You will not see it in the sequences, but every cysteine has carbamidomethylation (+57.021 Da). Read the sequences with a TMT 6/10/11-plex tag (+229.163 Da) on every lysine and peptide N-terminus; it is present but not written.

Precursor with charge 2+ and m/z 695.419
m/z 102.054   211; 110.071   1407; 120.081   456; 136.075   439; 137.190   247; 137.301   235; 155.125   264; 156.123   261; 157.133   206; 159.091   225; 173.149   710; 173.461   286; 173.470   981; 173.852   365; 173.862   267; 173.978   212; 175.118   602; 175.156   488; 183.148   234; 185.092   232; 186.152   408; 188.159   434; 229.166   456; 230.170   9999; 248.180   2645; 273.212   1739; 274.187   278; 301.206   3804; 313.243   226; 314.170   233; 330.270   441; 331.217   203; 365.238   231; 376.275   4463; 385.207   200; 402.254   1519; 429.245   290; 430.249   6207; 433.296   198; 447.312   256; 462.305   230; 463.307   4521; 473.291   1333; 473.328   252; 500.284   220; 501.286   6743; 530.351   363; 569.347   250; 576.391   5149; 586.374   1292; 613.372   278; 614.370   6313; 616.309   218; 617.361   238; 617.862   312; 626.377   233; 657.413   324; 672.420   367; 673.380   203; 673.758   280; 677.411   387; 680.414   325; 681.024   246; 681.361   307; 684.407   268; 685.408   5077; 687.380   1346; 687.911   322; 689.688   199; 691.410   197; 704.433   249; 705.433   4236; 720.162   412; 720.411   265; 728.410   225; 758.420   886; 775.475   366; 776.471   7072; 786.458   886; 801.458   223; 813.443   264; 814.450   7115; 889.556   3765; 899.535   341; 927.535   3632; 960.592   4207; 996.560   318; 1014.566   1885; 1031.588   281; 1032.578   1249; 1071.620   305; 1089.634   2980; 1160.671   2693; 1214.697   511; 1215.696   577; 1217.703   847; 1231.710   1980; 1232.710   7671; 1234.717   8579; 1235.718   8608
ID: AEALAELSK (prob. 99%)
Elemental formula: C56[13C]8H110N12[15N]2O19 | Calculated mass: 1388.8281 Da | Share of listed intensity explained: 63% | Backbone bonds with an ion: 8 of 8 | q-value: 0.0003 | Observed mass: 1388.823 Da | Order not shown by the fragments: none
Matched peaks: 230.170 (tag ion), 814.450 (b6), 776.471 (y5), 501.286 (b3), 614.370 (b4), 430.249 (b2), 576.391 (y3), 685.408 (b5), 463.307 (y2), 376.275 (y1), 705.433 (y4), 960.592 (y7), 301.206 (b1), 889.556 (y6), 927.535 (b7), 1089.634 (y8), 1014.566 (b8), 273.212 (a1), 402.254 (a2), 473.291 (a3), 586.374 (a4), 786.458 (a6), 899.535 (a7), 657.413 (a5), 996.560 (b8-H2O), 1071.620 (y8-H2O), 314.170 (int(EAL)), 102.054 (imm. E), 385.207 (int(EALA))

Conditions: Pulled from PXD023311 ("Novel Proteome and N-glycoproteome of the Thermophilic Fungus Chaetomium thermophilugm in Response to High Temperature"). Source organism: Thermochaetoides thermophila. The sample: strain: CGMCC 3.17990; material: mycelium; medium: CCM medium; time: 3 days growth; temperature: 30, 50 and 55 °C mixed in one TMT set; fraction: 18. Proteins were subjected to digestion with trypsin. The instrument was Q Exactive Plus, and the fragmentation method was HCD.